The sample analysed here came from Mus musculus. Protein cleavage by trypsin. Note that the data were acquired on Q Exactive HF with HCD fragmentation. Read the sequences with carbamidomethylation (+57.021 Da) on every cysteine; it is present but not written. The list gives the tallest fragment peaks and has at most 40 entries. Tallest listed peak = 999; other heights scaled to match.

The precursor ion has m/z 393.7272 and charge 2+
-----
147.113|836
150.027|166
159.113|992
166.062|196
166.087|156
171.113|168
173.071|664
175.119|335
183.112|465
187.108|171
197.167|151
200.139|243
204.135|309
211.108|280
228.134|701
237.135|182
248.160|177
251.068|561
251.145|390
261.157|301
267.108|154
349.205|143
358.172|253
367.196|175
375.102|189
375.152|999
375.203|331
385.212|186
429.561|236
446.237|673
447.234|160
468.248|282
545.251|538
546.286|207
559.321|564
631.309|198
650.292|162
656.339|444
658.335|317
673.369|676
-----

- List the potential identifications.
  LNLANNK
Match probability: 99%

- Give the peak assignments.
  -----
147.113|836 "y1+"
150.027|166 "?"
159.113|992 "?"
166.062|196 "?"
166.087|156 "?"
171.113|168 "?"
173.071|664 "?"
175.119|335 "?"
183.112|465 "?"
187.108|171 "?"
197.167|151 "?"
200.139|243 "a2+"
204.135|309 "?"
211.108|280 "b2-NH3+"
228.134|701 "b2+"
237.135|182 "?"
248.160|177 "?"
251.068|561 "?"
251.145|390 "?"
261.157|301 "y2+"
267.108|154 "?"
349.205|143 "?"
358.172|253 "y3-NH3+"
367.196|175 "?"
375.102|189 "?"
375.152|999 "?"
375.203|331 "y3+"
385.212|186 "precursor-NH3++"
429.561|236 "?"
446.237|673 "y4+"
447.234|160 "?"
468.248|282 "?"
545.251|538 "?"
546.286|207 "?"
559.321|564 "y5+"
631.309|198 "?"
650.292|162 "?"
656.339|444 "y6-NH3+"
658.335|317 "?"
673.369|676 "y6+"
-----